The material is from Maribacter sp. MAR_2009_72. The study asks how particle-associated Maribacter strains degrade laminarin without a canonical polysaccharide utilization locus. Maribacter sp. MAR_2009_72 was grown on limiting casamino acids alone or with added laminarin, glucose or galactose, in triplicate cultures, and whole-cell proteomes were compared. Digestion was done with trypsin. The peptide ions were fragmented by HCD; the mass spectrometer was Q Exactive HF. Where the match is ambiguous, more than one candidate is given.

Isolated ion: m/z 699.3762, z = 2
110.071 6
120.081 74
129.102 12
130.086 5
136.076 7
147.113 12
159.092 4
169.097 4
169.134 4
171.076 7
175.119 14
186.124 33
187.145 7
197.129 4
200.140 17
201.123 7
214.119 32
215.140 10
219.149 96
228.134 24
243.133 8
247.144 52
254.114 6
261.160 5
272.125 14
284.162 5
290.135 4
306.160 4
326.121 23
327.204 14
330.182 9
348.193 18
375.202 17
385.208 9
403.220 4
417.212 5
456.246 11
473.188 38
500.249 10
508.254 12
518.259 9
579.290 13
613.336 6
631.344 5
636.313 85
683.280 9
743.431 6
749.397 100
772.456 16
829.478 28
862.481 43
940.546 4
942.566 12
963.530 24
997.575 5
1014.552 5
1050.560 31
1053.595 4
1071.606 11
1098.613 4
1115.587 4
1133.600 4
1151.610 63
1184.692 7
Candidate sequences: {"FVTSTIIGATTMR": "99%"}
Precursor error: -0.4 ppm
Cleavages seen: 10 of 12
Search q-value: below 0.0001
Order taken from the database: F1-V2
Assigned peaks: y7 = 749.397 | a2 = 219.149 | y6 = 636.313 | immonium F = 120.081 | y11 = 1151.610 | b2 = 247.144 | y8 = 862.481 | y10 = 1050.560 | y9 = 963.530 | b3 = 348.193 | y7²⁺ = 375.202 | y1 = 175.119 | int(TST-H2O) = 272.125 | y5 = 579.290 | y4 = 508.254 | int(TI) = 215.140 | b3-H2O = 330.182 | b5-H2O = 518.259 | int(TI-CO) = 187.145 | int(VT) = 201.123 | b6-H2O = 631.344 | b4-H2O = 417.212 | int(TSTI) = 403.220 | int(TI-H2O) = 197.129 | y11-H2O = 1133.600 | y2 = 306.160 | int(TST) = 290.135
Apparently also in the isolation window: NVIEIGPGTGVLTK, charge 2, m/z 699.41; its peaks: y1 = 147.113 | b2 = 214.119 | b3 = 327.204 | b4 = 456.246 | y8 = 772.456 | y9 = 829.478 | y10 = 942.566 | y11 = 1071.606 | y12 = 1184.692